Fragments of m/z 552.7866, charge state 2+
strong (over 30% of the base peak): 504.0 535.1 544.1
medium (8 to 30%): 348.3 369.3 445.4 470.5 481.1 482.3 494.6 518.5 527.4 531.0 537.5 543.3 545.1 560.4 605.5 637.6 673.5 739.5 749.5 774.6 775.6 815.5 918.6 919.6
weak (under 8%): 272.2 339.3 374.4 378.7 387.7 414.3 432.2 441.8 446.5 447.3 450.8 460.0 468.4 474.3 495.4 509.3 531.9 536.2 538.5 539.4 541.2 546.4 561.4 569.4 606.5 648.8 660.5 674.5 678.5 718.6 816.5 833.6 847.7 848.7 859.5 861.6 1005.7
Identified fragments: 374.4 [y(3) +QAR], 445.4 [y(4) +A], 560.4 [y(5) +D], 673.5 [y(6) +L], 774.6 [y(7) +T], 861.6 [y(8) +S], 918.6 [y(9) +G], 1005.7 [y(10) +S], 660.5 [b(7)], 859.5 [b(9) +AQ], 414.3 [b(5)-H2O], 527.4 [b(6)-H2O], 544.1 [precursor-H2O^2], 561.4 [y(5) 13C], 674.5 [y(6) 13C], 775.6 [y(7) 13C], 919.6 [y(9) 13C]
Potential peptides:
* VSGSTLDAQAR	0.99
Monoisotopic mass: 1103.5571 Da
Backbone bonds with an ion: 9 of 10
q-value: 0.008
Precursor neutral mass: 1103.559 Da
Specificity: one end was not made by the enzyme
Residues whose order the peaks leave open: A10-R11

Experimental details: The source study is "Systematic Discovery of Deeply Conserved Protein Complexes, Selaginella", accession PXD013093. The sample was prepared from Selaginella moellendorffii. Experimental condition: run type: fraction series; material: green tissue; extract: native protein extract, size exclusion chromatography; fraction: SEC fraction 12. Digestion of the proteins employed trypsin. These spectra were measured on Orbitrap Fusion Lumos. The fragment scans are low resolution (about ±0.5 m/z).